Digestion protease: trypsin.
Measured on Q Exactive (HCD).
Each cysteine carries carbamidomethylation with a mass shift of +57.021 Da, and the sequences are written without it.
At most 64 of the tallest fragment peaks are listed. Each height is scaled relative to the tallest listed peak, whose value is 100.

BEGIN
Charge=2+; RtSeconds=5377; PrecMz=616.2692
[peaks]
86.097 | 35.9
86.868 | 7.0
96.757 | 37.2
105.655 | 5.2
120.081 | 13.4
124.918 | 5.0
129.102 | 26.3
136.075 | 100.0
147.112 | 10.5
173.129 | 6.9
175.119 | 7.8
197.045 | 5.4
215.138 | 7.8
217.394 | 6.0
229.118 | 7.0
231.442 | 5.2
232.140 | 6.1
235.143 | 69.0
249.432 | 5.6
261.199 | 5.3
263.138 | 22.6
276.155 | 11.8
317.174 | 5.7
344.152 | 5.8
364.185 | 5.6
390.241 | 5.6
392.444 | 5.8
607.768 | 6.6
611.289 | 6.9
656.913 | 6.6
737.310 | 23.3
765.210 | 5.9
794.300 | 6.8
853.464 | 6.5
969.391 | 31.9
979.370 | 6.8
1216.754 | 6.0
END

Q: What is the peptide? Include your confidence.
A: VYTMSCVDEK
Certainty: secure
Competing matches: none found

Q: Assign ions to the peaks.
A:
ion	m/z
y(1)	147.11
y(2)	276.16
y(6)	737.31
y(8)	969.39
b(2)	263.14
b(3)	364.19
y(1)-H2O	129.10
a(2)	235.14
Y immonium	136.08

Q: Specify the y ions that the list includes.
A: y1, y2, y6 and y8.

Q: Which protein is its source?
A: Mitotic checkpoint protein BUB3 (TRIADDRAFT_53336, B3RNY4, Trichoplax adhaerens), residues 141 to 150.